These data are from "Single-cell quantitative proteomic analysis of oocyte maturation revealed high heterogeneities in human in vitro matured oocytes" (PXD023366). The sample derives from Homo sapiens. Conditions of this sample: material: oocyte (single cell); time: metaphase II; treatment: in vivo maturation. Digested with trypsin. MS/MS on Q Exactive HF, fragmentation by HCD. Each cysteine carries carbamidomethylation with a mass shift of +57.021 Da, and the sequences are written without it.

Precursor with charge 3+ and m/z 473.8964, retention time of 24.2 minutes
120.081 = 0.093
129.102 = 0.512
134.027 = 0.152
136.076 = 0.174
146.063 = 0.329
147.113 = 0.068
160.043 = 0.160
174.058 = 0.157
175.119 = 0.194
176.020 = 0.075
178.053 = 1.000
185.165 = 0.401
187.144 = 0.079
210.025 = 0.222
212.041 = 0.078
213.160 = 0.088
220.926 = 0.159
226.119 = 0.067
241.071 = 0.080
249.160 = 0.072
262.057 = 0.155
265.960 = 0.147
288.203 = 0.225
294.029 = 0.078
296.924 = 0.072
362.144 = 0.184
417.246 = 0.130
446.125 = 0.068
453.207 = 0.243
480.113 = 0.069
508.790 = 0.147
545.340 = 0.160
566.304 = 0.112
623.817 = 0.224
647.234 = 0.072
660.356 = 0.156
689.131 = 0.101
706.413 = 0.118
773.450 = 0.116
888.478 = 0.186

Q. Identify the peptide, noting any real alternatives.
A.
1. [+42.0106]-MDDKDIDKELR - very strong, 99%

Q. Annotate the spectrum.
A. 146.063 a1, 174.058 b1, 175.119 y1, 288.203 y2, 417.246 y3, 508.790 y8^2+, 545.340 y4, 566.304 y9^2+, 623.817 y10^2+, 647.234 b5, 773.450 y6, 888.478 y7

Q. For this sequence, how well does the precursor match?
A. The theoretical value, m/z 473.8977, yields a relative error of -2.7 ppm.

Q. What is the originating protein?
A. Wee1-like protein kinase 2 (WEE2, P0C1S8), residues 1 to 11.

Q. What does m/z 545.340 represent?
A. Identity of m/z 545.340: y4 - the last 4 residues (KELR), charge 1+.